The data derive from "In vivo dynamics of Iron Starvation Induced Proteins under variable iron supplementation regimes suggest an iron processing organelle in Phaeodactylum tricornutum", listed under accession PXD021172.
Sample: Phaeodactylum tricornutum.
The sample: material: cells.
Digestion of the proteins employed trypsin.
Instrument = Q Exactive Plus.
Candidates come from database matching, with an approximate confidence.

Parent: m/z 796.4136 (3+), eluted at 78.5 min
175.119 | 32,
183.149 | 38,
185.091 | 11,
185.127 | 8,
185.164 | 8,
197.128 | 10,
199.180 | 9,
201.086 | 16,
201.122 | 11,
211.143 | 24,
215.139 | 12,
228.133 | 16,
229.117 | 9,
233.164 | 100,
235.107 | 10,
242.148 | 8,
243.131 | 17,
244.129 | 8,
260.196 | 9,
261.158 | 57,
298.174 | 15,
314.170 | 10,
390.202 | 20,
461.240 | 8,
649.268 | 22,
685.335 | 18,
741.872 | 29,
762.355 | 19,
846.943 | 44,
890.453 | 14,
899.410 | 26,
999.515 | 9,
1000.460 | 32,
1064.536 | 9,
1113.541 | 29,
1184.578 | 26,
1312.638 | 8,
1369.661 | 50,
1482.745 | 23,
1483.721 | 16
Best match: FLEAFSPILGQALTHIC[Carbamidomethyl]QADR
How sure: firm, 99%
Mods: carbamidomethylation on C17
Formula: C107H167N29O31S
Precursor error: +3.6 ppm
Explained intensity: 88%
Source protein: CID domain-containing protein (PHATR_46847, B5Y3Y9)
Location: 77-97
Taxon: Phaeodactylum tricornutum
Precursor neutral mass: 2386.219 Da
Residues the ladder does not order: F1-L2, P7-I8, C17-D20
Peaks accounted for: y1 (175.119) | y5 (649.268) | y6 (762.355) | y7 (899.410) | y8 (1000.460) | y9 (1113.541) | y10 (1184.578) | y11 (1312.638) | y12 (1369.661) | y12^2 (685.335) | y13 (1482.745) | y13^2 (741.872) | y15^2 (846.943) | y16^2 (890.453) | y18^2 (999.515) | b2 (261.158) | b3 (390.202) | b4 (461.240) | a2 (233.164) | int. PI-CO (183.149) | int. SP (185.091) | int. AL (185.127) | int. LT-H2O (197.128) | int. EA (201.086) | int. PI (211.143) | int. LT (215.139) | int. FS (235.107) | int. LE (243.131) | int. SPI (298.174) | int. LEA (314.170)